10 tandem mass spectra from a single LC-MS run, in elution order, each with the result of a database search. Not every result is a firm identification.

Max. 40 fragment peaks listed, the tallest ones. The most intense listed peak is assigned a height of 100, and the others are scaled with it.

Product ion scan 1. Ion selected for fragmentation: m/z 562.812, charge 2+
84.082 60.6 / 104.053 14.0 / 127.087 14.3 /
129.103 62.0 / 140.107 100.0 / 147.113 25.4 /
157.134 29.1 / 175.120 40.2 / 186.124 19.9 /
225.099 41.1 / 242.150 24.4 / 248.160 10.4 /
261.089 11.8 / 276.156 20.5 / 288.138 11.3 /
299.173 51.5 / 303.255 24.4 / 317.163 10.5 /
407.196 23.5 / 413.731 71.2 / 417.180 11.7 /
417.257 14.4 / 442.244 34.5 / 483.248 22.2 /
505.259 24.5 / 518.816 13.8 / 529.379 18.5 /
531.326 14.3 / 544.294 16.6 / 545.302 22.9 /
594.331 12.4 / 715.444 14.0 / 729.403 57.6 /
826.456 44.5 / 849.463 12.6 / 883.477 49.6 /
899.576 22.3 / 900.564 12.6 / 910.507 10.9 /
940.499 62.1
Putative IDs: {"K[Propionyl]GGPPSQGGKR": "80%", "[Propionyl]-KGGPPSQGGKR": "5%"}
Labelled peaks, taking the likeliest candidate: 84.082 is immonium K-NH3 | 157.134 is a1 | 175.120 is y1 | 186.124 is internal GK | 242.150 is b2 | 299.173 is b3 | 413.731 is y8 2+ | 417.257 is y4 | 442.244 is y9 2+ | 729.403 is y7 | 826.456 is y8 | 883.477 is y9 | 940.499 is y10

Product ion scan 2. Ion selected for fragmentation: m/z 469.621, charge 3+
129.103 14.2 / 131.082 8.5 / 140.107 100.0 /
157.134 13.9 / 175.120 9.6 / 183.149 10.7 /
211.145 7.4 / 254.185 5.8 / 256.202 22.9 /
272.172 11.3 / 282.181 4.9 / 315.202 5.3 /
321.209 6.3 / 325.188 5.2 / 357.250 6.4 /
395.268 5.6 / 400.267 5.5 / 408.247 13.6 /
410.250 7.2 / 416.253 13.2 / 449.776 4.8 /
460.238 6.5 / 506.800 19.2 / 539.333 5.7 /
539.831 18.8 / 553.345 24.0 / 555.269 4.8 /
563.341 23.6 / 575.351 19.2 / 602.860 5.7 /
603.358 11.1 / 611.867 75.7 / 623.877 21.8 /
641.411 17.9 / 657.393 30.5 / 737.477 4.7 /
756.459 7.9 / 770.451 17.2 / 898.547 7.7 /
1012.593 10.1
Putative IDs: {"K[Propionyl]PLNKEGK[Propionyl]KPR": "90%"}
Matched intensity: 48%
Order not fixed by the main ion series: G7-K8
Labelled peaks: 157.134 is a1 | 175.120 is y1 | 183.149 is internal PL-CO | 211.145 is internal PL | 254.185 is a2 | 272.172 is y2 | 282.181 is b2 | 321.209 is y5 2+ | 325.188 is internal PLN | 395.268 is b3 | 400.267 is y3 | 408.247 is y10 3+ | 449.776 is y7 2+ | 506.800 is y8 2+ | 563.341 is y9 2+ | 602.860 is y10-H2O 2+ | 603.358 is y10-NH3 2+ | 611.867 is y10 2+ | 641.411 is y5 | 770.451 is y6 | 898.547 is y7 | 1012.593 is y8

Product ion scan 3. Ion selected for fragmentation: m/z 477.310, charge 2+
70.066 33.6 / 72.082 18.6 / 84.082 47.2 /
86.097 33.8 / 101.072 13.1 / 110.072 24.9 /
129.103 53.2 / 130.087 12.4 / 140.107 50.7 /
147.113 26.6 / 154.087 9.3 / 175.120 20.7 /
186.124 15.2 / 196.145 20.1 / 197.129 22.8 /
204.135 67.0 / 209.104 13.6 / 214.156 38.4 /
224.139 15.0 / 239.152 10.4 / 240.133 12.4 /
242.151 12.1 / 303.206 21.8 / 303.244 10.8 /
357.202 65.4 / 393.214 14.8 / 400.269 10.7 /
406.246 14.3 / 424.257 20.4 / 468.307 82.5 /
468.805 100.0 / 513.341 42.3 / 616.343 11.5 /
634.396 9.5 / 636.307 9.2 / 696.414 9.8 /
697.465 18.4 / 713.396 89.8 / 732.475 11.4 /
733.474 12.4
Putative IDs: {"QKK[Propionyl]PLVGK": "90%"}
Matched intensity: 49%
Order not fixed by the main ion series: Q1-K2, P4-L5
Labelled peaks: 70.066 is immonium P | 72.082 is immonium V | 84.082 is immonium K-NH3 | 86.097 is immonium L/I | 101.072 is a1 | 129.103 is y1-H2O | 130.087 is y1-NH3 | 147.113 is y1 | 186.124 is y2-H2O | 204.135 is y2 | 239.152 is b2-H2O | 240.133 is b2-NH3 | 303.206 is y3 | 424.257 is b3-NH3 | 468.307 is prec-H2O 2+ | 513.341 is y5 | 634.396 is b5-NH3 | 697.465 is y6 | 732.475 is b6-H2O

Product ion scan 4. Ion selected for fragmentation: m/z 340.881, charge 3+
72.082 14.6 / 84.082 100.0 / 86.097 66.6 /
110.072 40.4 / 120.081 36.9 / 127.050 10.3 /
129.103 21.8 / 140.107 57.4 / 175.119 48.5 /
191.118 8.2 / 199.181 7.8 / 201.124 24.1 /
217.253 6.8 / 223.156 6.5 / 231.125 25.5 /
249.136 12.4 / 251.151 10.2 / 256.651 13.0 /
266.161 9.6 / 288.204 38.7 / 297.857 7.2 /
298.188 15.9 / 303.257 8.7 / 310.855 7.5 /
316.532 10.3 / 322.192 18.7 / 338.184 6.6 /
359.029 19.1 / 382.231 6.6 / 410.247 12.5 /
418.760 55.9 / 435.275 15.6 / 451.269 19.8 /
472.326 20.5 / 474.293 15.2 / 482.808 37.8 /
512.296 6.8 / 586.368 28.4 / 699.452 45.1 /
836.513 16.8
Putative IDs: {"K[Propionyl]HLNK[Propionyl]LR": "60%", "[Propionyl]-KHLNK[Propionyl]LR": "30%"}
Labelled peaks, taking the likeliest candidate: 86.097 is immonium L/I | 110.072 is immonium H | 175.119 is y1 | 223.156 is internal HL-CO | 251.151 is internal HL | 288.204 is y2 | 322.192 is b2 | 410.247 is y6-NH3 2+ | 418.760 is y6 2+ | 435.275 is b3 | 472.326 is y3 | 586.368 is y4 | 699.452 is y5 | 836.513 is y6

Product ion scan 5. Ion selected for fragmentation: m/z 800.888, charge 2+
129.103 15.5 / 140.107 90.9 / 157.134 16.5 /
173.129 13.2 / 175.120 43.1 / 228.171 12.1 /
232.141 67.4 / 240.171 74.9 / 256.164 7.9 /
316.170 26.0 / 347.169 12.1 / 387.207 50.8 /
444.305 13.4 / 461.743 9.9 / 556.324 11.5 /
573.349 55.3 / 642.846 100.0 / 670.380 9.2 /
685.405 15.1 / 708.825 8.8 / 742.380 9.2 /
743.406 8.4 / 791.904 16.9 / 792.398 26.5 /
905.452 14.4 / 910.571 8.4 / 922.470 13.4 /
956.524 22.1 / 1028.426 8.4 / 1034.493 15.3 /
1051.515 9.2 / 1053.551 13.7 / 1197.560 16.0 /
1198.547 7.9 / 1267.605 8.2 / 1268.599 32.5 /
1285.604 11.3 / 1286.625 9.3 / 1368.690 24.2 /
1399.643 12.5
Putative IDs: {"K[Propionyl]MAYEYADERLR": "70%", "[Propionyl]-KMAYEYADERLR": "20%"}
Labelled peaks, taking the likeliest candidate: 157.134 is a1 | 175.120 is y1 | 316.170 is b2 | 387.207 is b3 | 444.305 is y3 | 461.743 is y7 2+ | 556.324 is y4-NH3 | 573.349 is y4 | 708.825 is y11 2+ | 742.380 is y6-NH3 | 905.452 is y7-NH3 | 922.470 is y7 | 1034.493 is y8-NH3 | 1051.515 is y8 | 1197.560 is y9-NH3 | 1267.605 is y10-H2O | 1268.599 is y10-NH3 | 1285.604 is y10 | 1399.643 is y11-NH3

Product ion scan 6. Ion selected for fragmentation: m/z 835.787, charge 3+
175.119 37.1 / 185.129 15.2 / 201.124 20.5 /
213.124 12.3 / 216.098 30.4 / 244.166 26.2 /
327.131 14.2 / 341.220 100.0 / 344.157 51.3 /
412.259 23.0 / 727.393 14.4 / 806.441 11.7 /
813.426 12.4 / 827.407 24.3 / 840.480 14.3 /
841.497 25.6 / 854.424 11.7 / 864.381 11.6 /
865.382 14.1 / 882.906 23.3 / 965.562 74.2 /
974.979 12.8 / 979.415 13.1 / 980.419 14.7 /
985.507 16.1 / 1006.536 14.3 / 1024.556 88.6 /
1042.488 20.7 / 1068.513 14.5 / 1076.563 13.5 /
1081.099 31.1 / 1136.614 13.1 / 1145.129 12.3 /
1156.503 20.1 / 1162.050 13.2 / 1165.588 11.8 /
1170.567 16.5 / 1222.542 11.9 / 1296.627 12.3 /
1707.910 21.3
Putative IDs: {"TNQIGTVNDRLMHK[Propionyl]LSVEAPPK at M+1": "40%"}
Labelled peaks: 201.124 is internal TV | 216.098 is b2 | 244.166 is y2 | 327.131 is b3-NH3 | 341.220 is y3 | 344.157 is b3 | 412.259 is y4 | 727.393 is y7 | 840.480 is y8 | 1024.556 is y18 2+ | 1081.099 is y19 2+ | 1136.614 is y20-NH3 2+ | 1145.129 is y20 2+

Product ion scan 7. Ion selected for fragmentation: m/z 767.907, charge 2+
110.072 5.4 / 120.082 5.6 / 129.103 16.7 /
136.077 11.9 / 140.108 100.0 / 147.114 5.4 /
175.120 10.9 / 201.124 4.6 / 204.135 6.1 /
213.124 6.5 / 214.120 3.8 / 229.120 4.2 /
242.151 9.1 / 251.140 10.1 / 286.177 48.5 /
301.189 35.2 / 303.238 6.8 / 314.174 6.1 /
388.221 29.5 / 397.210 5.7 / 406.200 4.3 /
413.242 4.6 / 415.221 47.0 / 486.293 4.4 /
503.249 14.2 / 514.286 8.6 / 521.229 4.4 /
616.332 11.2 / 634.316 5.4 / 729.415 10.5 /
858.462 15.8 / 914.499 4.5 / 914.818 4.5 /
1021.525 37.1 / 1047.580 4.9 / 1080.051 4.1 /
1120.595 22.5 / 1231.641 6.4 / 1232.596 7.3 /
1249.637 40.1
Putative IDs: {"TK[Propionyl]EVYELLDSPGK": "90%"}
Matched intensity: 67%
Order not fixed by the main ion series: T1-K2
Labelled peaks: 129.103 is y1-H2O | 136.077 is immonium Y | 147.114 is y1 | 201.124 is internal EV-CO | 204.135 is y2 | 229.120 is internal EV | 286.177 is b2 | 301.189 is y3 | 314.174 is internal K[Propionyl]E | 388.221 is y4 | 397.210 is b3-H2O | 406.200 is internal YEL | 413.242 is internal K[Propionyl]EV | 415.221 is b3 | 486.293 is a4 | 503.249 is y5 | 514.286 is b4 | 521.229 is internal EVYE | 616.332 is y6 | 729.415 is y7 | 858.462 is y8 | 1021.525 is y9 | 1120.595 is y10 | 1249.637 is y11

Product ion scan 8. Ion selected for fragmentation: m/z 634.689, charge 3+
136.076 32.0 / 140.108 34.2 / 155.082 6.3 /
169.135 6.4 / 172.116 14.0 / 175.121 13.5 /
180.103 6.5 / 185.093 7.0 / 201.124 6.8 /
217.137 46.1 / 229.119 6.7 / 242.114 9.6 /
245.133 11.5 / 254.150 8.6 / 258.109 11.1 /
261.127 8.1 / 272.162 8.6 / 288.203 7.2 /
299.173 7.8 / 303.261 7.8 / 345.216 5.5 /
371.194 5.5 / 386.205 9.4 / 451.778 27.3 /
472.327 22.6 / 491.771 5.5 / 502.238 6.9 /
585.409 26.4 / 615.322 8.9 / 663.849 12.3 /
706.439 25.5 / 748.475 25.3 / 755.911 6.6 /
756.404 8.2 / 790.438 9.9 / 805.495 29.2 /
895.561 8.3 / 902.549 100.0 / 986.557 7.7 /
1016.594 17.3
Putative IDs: {"MLGEALSK[Propionyl]NPGYIK[Propionyl]LR": "90%"}
Matched intensity: 70%
Order not fixed by the main ion series: M1-L2, G3-A5, S7-K8
Labelled peaks: 136.076 is immonium Y | 155.082 is internal PG | 175.121 is y1 | 201.124 is internal LS | 217.137 is a2 | 245.133 is b2 | 254.150 is internal SK[Propionyl]-H2O | 258.109 is internal GEA | 272.162 is internal SK[Propionyl] | 288.203 is y2 | 299.173 is internal K[Propionyl]N | 371.194 is internal LGEA | 386.205 is internal SK[Propionyl]N | 451.778 is y7 2+ | 472.327 is y3 | 502.238 is b5 | 585.409 is y4 | 615.322 is b6 | 748.475 is y5 | 805.495 is y6 | 902.549 is y7 | 1016.594 is y8

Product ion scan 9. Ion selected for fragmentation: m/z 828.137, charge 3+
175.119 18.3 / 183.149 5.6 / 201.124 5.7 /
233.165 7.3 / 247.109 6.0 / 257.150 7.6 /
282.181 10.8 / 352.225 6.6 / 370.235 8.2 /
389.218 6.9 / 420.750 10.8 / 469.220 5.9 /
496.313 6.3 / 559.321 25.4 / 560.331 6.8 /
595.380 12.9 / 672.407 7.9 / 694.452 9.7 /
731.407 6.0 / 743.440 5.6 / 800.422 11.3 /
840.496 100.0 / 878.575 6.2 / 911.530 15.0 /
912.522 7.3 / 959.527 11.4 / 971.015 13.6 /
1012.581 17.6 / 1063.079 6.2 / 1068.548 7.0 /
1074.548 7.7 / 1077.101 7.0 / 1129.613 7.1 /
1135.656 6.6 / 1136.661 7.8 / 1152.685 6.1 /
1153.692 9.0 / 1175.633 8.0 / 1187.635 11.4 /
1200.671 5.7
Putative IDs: {"ALPLTK[Propionyl]VVQNDAYTAPALPSSIR at M+1": "85%"}
Matched intensity: 58%
Order not fixed by the main ion series: A1-P3, L4-T5, K6-V8, Q9-A12, P19-I22
Labelled peaks: 175.119 is y1 | 201.124 is internal SI | 282.181 is b3 | 420.750 is y8 2+ | 496.313 is b5 | 559.321 is y5 | 595.380 is internal PLTK[Propionyl]V | 672.407 is y6 | 694.452 is internal PLTK[Propionyl]VV | 743.440 is y7 | 840.496 is y8 | 878.575 is b8 | 911.530 is y9 | 1012.581 is y10 | 1175.633 is y11

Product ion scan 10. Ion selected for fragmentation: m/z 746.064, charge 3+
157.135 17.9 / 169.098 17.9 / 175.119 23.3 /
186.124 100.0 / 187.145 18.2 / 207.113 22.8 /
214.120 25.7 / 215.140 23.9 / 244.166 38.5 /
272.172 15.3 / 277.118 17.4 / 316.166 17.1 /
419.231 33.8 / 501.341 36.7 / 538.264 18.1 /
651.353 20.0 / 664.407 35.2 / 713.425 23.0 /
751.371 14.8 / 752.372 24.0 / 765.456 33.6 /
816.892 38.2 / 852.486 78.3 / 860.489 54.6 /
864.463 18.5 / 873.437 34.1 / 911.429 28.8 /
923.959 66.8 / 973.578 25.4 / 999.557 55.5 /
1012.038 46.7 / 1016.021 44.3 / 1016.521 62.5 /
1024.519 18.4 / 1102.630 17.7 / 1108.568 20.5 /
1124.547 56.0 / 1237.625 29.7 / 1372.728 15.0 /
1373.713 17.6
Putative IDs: {"NVTK[Propionyl]DHIMEIFSTYGK[Propionyl]IK": "85%"}
Matched intensity: 43%
Order not fixed by the main ion series: N1-V2, T3-H6, M8-E9, G15-K18
Labelled peaks: 186.124 is a2 | 214.120 is b2 | 501.341 is y4 | 538.264 is internal TK[Propionyl]DH | 664.407 is y5 | 751.371 is b6 | 765.456 is y6 | 852.486 is y7 | 864.463 is b7 | 999.557 is y8 | 1012.038 is y16 2+ | 1124.547 is b9 | 1237.625 is b10 | 1372.728 is y11

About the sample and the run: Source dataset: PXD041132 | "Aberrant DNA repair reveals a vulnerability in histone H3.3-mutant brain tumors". The sample comes from Homo sapiens. The study asks how pediatric glioma histone H3.3 mutations (K27M, G34R, G34V) affect histone modifications alongside aberrant DNA repair. U2OS cells expressing SNAP-tagged wild-type or mutant H3.3 were extracted, and histone bands were profiled for post-translational modifications by label-free LC-MS/MS, with solvent blanks included. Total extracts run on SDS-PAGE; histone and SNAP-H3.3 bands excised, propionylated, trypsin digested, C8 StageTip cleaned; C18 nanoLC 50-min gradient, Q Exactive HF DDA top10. The sample: strain: U2OS; material: cells (histone gel bands from total extract). Cleavage enzyme: trypsin. Fragmentation by HCD; spectra measured on Q Exactive HF.